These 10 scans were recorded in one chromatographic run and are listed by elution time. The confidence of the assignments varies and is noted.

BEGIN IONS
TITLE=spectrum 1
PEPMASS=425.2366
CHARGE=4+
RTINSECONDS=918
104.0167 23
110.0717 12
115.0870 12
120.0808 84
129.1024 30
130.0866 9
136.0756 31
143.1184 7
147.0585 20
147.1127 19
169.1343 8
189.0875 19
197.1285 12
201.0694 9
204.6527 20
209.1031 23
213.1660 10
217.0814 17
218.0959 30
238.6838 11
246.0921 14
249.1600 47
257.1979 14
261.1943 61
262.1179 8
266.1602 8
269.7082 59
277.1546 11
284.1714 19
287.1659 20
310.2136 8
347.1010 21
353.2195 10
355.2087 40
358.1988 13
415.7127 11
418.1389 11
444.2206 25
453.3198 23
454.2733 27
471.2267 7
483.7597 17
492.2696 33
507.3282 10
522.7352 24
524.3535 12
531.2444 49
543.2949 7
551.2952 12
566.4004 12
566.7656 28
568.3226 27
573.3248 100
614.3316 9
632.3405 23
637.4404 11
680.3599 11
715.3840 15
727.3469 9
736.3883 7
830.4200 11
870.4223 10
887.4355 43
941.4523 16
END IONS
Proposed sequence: KKPVIAC[+71.0371]GDFNVAHK
Est. probability: 0.90
Assignments: 110.0717 is imm(H), 120.0808 is imm(F), 129.1024 is b2(2+), 130.0866 is y1-NH3, 147.1127 is y1, 169.1343 is int PV-CO, 197.1285 is int PV, 209.1031 is int AH, 218.0959 is int AC[+71.0371]-CO, 246.0921 is int AC[+71.0371], 257.1979 is b2, 262.1179 is int FN, 266.1602 is y2-H2O, 284.1714 is y2, 310.2136 is b6-H2O(2+), 347.1010 is int C[+71.0371]GD, 355.2087 is y3, 358.1988 is y6(2+), 415.7127 is y7(2+), 418.1389 is int AC[+71.0371]GD, 444.2206 is y8(2+), 453.3198 is b4, 454.2733 is y4, 483.7597 is b9-NH3(2+), 492.2696 is b9(2+), 522.7352 is y9-NH3(2+), 531.2444 is y9(2+), 551.2952 is y5-NH3, 566.4004 is b5, 566.7656 is y10(2+), 568.3226 is y5, 637.4404 is b6, 715.3840 is y6, 830.4200 is y7, 870.4223 is y8-NH3, 887.4355 is y8

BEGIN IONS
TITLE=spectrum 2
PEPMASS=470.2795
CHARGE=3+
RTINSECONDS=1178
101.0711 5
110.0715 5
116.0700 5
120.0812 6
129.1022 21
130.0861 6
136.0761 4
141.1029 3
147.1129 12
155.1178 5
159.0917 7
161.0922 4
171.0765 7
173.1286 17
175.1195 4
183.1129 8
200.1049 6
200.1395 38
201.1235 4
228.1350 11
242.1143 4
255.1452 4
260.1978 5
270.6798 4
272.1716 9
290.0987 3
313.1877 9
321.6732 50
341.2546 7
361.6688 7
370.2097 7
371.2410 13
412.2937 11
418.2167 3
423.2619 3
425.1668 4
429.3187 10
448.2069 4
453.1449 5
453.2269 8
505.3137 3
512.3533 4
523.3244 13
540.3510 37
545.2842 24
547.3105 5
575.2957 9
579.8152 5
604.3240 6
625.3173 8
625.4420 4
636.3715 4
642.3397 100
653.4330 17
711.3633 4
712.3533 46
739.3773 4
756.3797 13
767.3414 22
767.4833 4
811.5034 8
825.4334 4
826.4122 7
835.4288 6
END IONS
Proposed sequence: KVIAQINPC[+71.0371]VPR
Est. probability: 0.90
Assignments: 101.0711 is imm(Q), 175.1195 is y1, 200.1049 is int AQ, 200.1395 is int IN-CO, 228.1350 is int IN, 255.1452 is y2-NH3, 270.6798 is b5(2+), 272.1716 is y2, 313.1877 is int IAQ, 321.6732 is y5(2+), 341.2546 is b3, 371.2410 is y3, 412.2937 is b4, 512.3533 is a5, 523.3244 is b5-NH3, 540.3510 is b5, 545.2842 is y4, 625.3173 is y5-NH3, 625.4420 is a6, 642.3397 is y5, 653.4330 is b6, 756.3797 is y6, 767.4833 is b7

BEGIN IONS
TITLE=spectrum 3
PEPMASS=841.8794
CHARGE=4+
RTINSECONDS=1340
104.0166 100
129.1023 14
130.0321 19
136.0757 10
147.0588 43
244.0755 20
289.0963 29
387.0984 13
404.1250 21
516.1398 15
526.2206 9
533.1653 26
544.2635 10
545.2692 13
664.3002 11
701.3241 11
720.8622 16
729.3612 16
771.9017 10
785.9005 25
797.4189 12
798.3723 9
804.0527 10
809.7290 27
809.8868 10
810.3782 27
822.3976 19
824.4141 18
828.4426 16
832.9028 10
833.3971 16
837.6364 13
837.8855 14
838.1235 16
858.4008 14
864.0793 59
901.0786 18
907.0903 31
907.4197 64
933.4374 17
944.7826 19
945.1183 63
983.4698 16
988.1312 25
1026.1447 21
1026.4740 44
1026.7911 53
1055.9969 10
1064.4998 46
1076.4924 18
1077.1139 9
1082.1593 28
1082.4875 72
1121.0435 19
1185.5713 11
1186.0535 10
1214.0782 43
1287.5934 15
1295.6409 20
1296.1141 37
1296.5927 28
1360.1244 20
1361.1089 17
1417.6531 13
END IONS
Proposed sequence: C[+71.0371]NDELEYGEIYVNRGHGEQHQGFHNGYK
Est. probability: 0.90
Assignments: 129.1023 is y1-H2O, 136.0757 is imm(Y), 147.0588 is a1, 289.0963 is b2, 387.0984 is b3-NH3, 404.1250 is b3, 516.1398 is b4-NH3, 533.1653 is b4, 544.2635 is y9(2+), 664.3002 is y11-NH3(2+), 701.3241 is y12(2+), 798.3723 is y14(2+), 809.7290 is y21(3+), 822.3976 is y7, 837.6364 is p-NH3(4+), 837.8855 is p-NH3(4+) isotope, 864.0793 is y22(3+), 907.0903 is y23(3+), 907.4197 is y23(3+) isotope, 933.4374 is y16(2+), 944.7826 is y24(3+), 1026.1447 is y26(3+), 1026.4740 is y26(3+) isotope, 1055.9969 is y18-NH3(2+), 1064.4998 is y18(2+), 1121.0435 is y19(2+), 1185.5713 is y20(2+), 1214.0782 is y21(2+), 1360.1244 is y23(2+)

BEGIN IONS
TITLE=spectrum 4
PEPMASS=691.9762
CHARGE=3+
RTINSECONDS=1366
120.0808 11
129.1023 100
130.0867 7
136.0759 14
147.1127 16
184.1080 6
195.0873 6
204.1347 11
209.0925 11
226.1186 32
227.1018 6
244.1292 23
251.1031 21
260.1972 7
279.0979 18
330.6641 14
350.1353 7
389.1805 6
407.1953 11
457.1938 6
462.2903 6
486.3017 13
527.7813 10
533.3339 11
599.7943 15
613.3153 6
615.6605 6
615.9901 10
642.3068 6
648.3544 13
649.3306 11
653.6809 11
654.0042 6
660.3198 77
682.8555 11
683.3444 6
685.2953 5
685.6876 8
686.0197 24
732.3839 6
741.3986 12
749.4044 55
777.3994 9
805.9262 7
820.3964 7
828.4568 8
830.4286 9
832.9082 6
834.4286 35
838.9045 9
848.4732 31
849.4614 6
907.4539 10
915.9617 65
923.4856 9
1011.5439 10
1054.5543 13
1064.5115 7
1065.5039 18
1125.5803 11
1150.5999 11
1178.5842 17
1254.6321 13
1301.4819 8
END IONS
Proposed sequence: FKDC[+71.0371]SFSEDNGLPTEEGK
Est. probability: 0.60
Not ruled out: anything else [0.40]
Assignments: 120.0808 is imm(F), 129.1023 is y1-H2O, 130.0867 is y1-NH3, 147.1127 is y1, 204.1347 is y2, 330.6641 is y6(2+), 642.3068 is y6-H2O, 660.3198 is y6, 830.4286 is y8

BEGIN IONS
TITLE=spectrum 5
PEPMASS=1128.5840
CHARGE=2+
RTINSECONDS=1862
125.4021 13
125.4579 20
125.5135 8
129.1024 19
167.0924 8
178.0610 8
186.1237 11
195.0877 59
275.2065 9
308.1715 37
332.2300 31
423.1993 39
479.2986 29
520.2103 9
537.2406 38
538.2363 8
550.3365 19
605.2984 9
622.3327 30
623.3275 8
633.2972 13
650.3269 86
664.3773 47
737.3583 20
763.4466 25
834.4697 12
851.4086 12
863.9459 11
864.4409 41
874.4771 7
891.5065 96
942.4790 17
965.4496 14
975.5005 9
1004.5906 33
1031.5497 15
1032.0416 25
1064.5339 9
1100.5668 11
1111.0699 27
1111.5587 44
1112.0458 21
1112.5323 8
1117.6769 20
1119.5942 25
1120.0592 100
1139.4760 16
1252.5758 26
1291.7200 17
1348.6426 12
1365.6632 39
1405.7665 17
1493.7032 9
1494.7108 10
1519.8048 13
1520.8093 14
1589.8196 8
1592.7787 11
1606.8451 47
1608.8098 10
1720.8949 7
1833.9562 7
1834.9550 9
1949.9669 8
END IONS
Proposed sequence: GHLDNISNNC[+71.0371]LIGAVNAFGKK
Est. probability: 0.90
Assignments: 129.1024 is y1-H2O, 167.0924 is a2, 186.1237 is int GK, 195.0877 is b2, 275.2065 is y2, 308.1715 is b3, 332.2300 is y3, 423.1993 is b4, 479.2986 is y4, 520.2103 is b5-NH3, 537.2406 is b5, 550.3365 is y5, 622.3327 is a6, 633.2972 is b6-NH3, 650.3269 is b6, 664.3773 is y6, 737.3583 is b7, 763.4466 is y7, 851.4086 is b8, 874.4771 is y9-NH3, 891.5065 is y9, 965.4496 is b9, 1004.5906 is y10, 1031.5497 is y19(2+), 1117.6769 is y11, 1120.0592 is p-NH3(2+), 1139.4760 is b10, 1252.5758 is b11, 1291.7200 is y12, 1348.6426 is b12-NH3, 1365.6632 is b12, 1405.7665 is y13, 1493.7032 is b14, 1494.7108 is b14 isotope, 1519.8048 is y14, 1520.8093 is y14 isotope, 1589.8196 is y15-NH3, 1592.7787 is b15, 1606.8451 is y15, 1833.9562 is y17, 1834.9550 is y17 isotope

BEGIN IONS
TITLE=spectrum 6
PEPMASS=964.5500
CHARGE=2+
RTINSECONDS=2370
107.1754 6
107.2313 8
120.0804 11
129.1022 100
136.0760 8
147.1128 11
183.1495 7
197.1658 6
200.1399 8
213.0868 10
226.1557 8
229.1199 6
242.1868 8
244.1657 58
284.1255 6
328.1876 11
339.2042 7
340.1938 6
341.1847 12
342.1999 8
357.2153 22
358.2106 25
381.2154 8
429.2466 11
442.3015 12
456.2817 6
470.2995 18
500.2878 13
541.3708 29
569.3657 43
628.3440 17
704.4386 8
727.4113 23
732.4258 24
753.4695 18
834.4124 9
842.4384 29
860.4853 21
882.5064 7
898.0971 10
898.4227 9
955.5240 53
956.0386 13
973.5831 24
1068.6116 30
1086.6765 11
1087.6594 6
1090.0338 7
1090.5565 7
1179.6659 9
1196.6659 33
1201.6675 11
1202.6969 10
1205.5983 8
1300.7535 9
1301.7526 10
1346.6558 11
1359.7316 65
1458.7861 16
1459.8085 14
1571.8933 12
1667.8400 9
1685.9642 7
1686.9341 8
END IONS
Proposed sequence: KLDLVYQILDVQAANPK
Est. probability: 0.99
Share of listed intensity explained: 77%
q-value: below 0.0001
Assignments: 129.1022 is y1-H2O, 136.0760 is imm(Y), 147.1128 is y1, 226.1557 is y2-H2O, 229.1199 is int LD, 242.1868 is b2, 244.1657 is y2, 328.1876 is int DLV, 339.2042 is b3-H2O, 341.1847 is y3-NH3, 357.2153 is b3, 358.2106 is y3, 429.2466 is y4, 442.3015 is a4, 470.2995 is b4, 500.2878 is y5, 541.3708 is a5, 569.3657 is b5, 628.3440 is y6, 704.4386 is a6, 727.4113 is y7, 732.4258 is b6, 842.4384 is y8, 860.4853 is b7, 955.5240 is y9, 956.0386 is p-NH3(2+), 973.5831 is b8, 1068.6116 is y10, 1196.6659 is y11, 1201.6675 is b10, 1300.7535 is b11, 1301.7526 is b11 isotope, 1359.7316 is y12, 1458.7861 is y13, 1571.8933 is y14, 1686.9341 is y15

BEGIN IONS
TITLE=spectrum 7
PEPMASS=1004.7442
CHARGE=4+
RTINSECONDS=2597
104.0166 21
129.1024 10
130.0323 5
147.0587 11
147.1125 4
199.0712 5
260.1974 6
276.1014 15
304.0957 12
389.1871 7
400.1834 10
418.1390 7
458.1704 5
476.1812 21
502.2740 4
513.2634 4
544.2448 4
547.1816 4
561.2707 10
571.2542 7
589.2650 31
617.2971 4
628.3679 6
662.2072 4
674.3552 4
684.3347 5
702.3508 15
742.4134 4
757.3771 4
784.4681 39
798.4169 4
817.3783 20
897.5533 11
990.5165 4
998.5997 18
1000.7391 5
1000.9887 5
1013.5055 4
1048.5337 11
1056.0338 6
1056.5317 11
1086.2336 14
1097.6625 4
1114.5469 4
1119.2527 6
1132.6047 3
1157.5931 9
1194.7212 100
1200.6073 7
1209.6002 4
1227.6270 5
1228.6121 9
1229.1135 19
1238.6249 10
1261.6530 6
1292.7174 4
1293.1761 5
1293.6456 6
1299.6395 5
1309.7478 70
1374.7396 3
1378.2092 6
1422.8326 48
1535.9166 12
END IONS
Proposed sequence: C[+71.0371]ENEDVLC[+71.0371]TLGIKPTFPNTGFGYIEFDKNPAAEIK
Est. probability: 0.90
Assignments: 129.1024 is y1-H2O, 147.0587 is a1, 147.1125 is y1, 260.1974 is y2, 276.1014 is a2, 304.0957 is b2, 418.1390 is b3, 513.2634 is y13(3+), 547.1816 is b4, 628.3679 is y6, 662.2072 is b5, 742.4134 is y7, 1056.0338 is y19(2+), 1056.5317 is y19(2+) isotope, 1132.6047 is y10, 1228.6121 is y22(2+), 1229.1135 is y22(2+) isotope, 1261.6530 is y11, 1374.7396 is y12

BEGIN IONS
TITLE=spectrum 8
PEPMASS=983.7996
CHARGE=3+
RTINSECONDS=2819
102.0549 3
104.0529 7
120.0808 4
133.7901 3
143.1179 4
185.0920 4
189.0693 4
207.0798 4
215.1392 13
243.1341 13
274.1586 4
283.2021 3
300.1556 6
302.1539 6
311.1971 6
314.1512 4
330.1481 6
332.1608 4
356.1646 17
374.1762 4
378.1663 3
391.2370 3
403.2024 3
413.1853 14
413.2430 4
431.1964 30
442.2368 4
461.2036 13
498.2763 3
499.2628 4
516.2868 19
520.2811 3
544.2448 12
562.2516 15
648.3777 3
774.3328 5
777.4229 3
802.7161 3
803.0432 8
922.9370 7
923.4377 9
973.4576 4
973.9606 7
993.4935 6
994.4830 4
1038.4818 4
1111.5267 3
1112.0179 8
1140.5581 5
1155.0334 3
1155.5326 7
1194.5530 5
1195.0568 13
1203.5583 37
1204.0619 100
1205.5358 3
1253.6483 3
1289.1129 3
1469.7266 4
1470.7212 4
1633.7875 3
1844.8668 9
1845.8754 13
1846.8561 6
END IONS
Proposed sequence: ELMGIPSFETPDYSELFSEEKEMIK
Est. probability: 0.99
Share of listed intensity explained: 74%
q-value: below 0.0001
Assignments: 102.0549 is a1, 104.0529 is imm(M), 120.0808 is imm(F), 215.1392 is a2, 243.1341 is b2, 302.1539 is int LMG, 314.1512 is int PSF-H2O, 332.1608 is int PSF, 356.1646 is b3-H2O, 374.1762 is b3, 378.1663 is int FET, 391.2370 is y3, 403.2024 is a4, 413.1853 is b4-H2O, 431.1964 is b4, 461.2036 is int PSFE, 520.2811 is y4, 562.2516 is int PSFET, 648.3777 is y5, 777.4229 is y6, 922.9370 is y15(2+), 923.4377 is y15(2+) isotope, 973.4576 is y16(2+), 973.9606 is y16(2+) isotope, 993.4935 is y8, 1111.5267 is y18(2+), 1140.5581 is y9, 1155.0334 is y19(2+), 1155.5326 is y19(2+) isotope, 1194.5530 is y20-H2O(2+), 1195.0568 is y20-NH3(2+), 1203.5583 is y20(2+), 1204.0619 is y20(2+) isotope, 1253.6483 is y10, 1469.7266 is y12, 1470.7212 is y12 isotope, 1844.8668 is y15, 1845.8754 is y15 isotope

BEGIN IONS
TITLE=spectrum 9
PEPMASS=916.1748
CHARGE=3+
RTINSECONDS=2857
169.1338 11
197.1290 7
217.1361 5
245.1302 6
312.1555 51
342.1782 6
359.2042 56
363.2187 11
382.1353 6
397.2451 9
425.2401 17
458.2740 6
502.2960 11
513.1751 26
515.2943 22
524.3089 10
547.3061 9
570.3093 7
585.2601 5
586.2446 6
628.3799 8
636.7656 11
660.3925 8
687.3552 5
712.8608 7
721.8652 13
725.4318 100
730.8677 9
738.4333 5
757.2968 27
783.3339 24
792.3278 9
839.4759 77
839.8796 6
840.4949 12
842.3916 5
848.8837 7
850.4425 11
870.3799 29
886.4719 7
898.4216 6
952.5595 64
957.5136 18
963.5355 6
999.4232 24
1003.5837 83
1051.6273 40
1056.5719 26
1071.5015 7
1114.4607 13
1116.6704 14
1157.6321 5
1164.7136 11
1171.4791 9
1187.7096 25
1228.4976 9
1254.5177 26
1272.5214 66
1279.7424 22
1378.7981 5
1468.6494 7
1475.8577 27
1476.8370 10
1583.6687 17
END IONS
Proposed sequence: MLGKVDELAVTTDSVAIPFVLGETIK
Est. probability: 0.90
Share of listed intensity explained: 21%
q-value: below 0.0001
Assignments: 217.1361 is a2, 245.1302 is b2, 502.2960 is y9(2+), 547.3061 is y5, 570.3093 is b11-H2O(2+), 660.3925 is y6, 687.3552 is b13(2+), 721.8652 is b14-H2O(2+), 730.8677 is b14(2+), 886.4719 is b8, 957.5136 is b9, 1003.5837 is y9, 1056.5719 is b10, 1116.6704 is y10, 1157.6321 is b11, 1187.7096 is y11
Another precursor seems to contribute: HEDMPFLEDGTPVDIVLNPLGVPSR, charge 3, m/z 916.46; its peaks: 359.2042 is y3, 382.1353 is b3, 458.2740 is y4, 513.1751 is b4, 515.2943 is y5, 628.3799 is y6, 725.4318 is y7, 757.2968 is b6, 839.4759 is y8, 870.3799 is b7, 952.5595 is y9, 999.4232 is b8, 1051.6273 is y10, 1164.7136 is y11, 1171.4791 is b10, 1272.5214 is b11, 1279.7424 is y12, 1468.6494 is b13, 1475.8577 is y14, 1583.6687 is b14

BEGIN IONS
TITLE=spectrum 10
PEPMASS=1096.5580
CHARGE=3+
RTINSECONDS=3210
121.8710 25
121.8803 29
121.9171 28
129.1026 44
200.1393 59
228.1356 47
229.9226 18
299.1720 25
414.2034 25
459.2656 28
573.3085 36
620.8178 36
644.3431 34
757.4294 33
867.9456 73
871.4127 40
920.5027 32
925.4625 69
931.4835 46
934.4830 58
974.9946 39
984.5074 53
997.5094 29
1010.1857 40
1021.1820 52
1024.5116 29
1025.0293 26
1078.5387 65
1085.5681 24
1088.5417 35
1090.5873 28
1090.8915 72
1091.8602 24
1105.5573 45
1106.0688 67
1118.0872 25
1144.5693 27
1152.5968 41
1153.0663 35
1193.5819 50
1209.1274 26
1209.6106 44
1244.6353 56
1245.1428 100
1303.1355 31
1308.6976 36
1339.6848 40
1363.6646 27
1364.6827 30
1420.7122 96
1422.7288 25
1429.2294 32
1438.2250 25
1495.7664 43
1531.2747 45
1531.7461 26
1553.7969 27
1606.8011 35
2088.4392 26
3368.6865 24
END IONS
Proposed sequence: NLADEEKAIQQVVDKWGGLDFC[+71.0371]IANAGVGR
Est. probability: 0.90
Assignments: 200.1393 is a2, 228.1356 is b2, 299.1720 is b3, 414.2034 is b4, 459.2656 is y5, 573.3085 is y6, 620.8178 is b11(2+), 644.3431 is y7, 757.4294 is y8, 867.9456 is y16(2+), 871.4127 is b8, 925.4625 is y17(2+), 931.4835 is y9, 934.4830 is b16(2+), 974.9946 is y18(2+), 984.5074 is b9, 1024.5116 is y19(2+), 1078.5387 is y10, 1088.5417 is y20(2+), 1090.8915 is p-NH3(3+), 1105.5573 is b20(2+), 1152.5968 is y21(2+), 1193.5819 is y11, 1209.1274 is y22(2+), 1244.6353 is y23(2+), 1245.1428 is y23(2+) isotope, 1308.6976 is y24(2+), 1339.6848 is b12, 1363.6646 is y13, 1364.6827 is y25-NH3(2+), 1420.7122 is y14, 1429.2294 is y26-NH3(2+), 1553.7969 is b14, 1606.8011 is y15

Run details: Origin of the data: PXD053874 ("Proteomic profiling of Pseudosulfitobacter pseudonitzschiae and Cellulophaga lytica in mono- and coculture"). The study's record names Cellulophaga lytica and Pseudosulfitobacter pseudonitzschiae. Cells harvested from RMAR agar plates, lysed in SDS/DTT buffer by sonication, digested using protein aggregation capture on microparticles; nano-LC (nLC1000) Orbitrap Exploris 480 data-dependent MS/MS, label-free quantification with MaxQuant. Conditions of this sample: material: cells from agar colonies; medium: RMAR agar (1.2% agar). Cleavage enzyme: trypsin. Instrument and fragmentation method: Orbitrap Exploris 480, HCD.